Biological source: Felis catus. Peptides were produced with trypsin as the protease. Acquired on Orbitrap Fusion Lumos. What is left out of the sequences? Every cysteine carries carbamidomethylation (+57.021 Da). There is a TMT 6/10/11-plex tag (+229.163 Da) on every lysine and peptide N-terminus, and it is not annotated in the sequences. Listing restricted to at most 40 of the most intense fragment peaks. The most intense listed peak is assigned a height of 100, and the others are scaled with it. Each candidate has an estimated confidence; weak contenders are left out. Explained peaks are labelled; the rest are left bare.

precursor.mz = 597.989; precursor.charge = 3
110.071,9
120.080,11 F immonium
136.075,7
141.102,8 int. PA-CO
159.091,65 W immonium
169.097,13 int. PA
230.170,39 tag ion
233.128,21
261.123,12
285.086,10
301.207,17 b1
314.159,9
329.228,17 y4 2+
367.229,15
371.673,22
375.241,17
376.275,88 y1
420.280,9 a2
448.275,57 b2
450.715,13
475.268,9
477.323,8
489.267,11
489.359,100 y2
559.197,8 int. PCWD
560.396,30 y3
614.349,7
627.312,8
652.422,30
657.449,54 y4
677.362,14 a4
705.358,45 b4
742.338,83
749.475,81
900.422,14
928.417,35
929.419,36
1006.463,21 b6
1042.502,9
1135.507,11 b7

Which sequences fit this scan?
AFPCWDEPAIK
Confidence: 99%
Looks chimeric with: HMEDWIPYLK (3+), giving 627.312 b3; 652.422 y3; 742.338 b4; 749.475 y4; 928.417 b5